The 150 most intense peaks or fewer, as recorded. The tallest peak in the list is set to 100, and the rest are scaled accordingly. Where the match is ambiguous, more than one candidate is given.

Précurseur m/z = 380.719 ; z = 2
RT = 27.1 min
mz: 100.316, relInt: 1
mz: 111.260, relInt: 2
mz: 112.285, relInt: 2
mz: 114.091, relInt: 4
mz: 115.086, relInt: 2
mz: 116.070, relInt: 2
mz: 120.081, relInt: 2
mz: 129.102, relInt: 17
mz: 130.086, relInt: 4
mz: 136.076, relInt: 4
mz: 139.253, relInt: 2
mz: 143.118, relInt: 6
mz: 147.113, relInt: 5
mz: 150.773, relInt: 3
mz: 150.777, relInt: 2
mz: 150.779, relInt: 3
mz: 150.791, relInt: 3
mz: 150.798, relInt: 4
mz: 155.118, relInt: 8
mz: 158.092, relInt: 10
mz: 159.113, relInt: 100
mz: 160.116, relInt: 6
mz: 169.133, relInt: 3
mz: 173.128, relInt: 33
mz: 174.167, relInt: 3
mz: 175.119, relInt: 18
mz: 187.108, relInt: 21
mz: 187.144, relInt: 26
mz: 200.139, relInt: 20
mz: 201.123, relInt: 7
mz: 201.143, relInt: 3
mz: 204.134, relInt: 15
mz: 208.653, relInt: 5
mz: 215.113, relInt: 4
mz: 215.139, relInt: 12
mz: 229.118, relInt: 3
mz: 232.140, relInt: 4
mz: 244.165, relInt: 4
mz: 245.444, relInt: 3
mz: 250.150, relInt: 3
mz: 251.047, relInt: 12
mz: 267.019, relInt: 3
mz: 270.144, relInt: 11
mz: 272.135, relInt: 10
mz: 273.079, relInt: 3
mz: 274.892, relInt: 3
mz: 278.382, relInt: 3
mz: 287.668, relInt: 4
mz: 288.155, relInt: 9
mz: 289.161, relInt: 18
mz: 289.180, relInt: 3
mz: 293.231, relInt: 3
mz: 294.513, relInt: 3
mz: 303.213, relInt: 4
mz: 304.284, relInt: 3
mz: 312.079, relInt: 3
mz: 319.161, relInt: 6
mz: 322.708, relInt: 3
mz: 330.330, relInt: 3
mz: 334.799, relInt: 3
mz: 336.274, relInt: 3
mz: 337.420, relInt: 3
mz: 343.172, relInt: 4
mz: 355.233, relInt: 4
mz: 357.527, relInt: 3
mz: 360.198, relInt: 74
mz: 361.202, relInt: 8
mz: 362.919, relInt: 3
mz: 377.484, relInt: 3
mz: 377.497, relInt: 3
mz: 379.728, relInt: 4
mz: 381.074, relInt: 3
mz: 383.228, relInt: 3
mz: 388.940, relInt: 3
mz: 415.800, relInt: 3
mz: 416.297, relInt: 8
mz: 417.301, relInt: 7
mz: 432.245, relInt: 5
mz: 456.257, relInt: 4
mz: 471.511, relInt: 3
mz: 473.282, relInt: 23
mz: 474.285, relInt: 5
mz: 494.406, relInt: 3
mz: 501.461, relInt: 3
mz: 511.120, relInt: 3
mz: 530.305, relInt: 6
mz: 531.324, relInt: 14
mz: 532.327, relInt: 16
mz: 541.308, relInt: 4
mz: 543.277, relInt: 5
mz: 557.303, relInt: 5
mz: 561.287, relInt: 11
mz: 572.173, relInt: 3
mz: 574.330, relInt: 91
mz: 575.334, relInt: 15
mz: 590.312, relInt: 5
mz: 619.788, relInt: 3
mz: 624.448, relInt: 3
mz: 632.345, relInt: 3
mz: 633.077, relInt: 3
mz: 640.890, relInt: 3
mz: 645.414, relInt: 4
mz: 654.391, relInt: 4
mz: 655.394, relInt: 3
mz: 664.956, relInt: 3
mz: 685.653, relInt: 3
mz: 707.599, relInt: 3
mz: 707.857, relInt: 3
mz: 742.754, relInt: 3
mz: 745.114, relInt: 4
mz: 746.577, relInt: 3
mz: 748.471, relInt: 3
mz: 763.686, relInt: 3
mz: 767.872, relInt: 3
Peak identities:
- 175.119: y1
- 232.140: y2
- 289.161: y3
- 360.198: y4
- 473.282: y5
- 574.330: y6
- 287.668: y6++
- 187.108: b2
- 288.155: b3
- 158.092: y1-NH3
- 215.113: y2-NH3
- 272.135: y3-NH3
- 343.172: y4-NH3
- 456.257: y5-NH3
- 557.303: y6-NH3
- 270.144: b3-H2O
- 383.228: b4-H2O
- 159.113: a2
- 173.128: int. VT-CO
- 187.144: int. TL-CO
- 201.123: int. VT
- 215.139: int. TL
- 160.116: a2 13C
- 361.202: y4 13C
- 474.285: y5 13C
- 575.334: y6 13C
Ranking: {"SVTLAGGR": 0.99}
PTMs: none | Bonds covered: 6 of 7 | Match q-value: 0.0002 | From protein: Amine oxidase domain-containing protein (CHLRE_12g560900v5, A0A2K3D5G7) | Position in protein: 278-285 | Protein's organism: Chlamydomonas reinhardtii | Precursor neutral mass: 759.423 Da | Order not fixed by the main ion series: S1-V2

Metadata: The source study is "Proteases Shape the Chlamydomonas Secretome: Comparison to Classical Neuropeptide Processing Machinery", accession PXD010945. The sample originates from Chlamydomonas reinhardtii. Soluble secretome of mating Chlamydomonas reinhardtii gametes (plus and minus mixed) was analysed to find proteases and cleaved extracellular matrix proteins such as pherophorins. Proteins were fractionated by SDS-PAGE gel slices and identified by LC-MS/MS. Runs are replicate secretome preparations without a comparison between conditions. Conditions of this sample: material: soluble secretome of mating gametes; extract: SDS-PAGE gel slice, tryptic digest. Digestion of the proteins employed trypsin. Spectrometer: Orbitrap Fusion.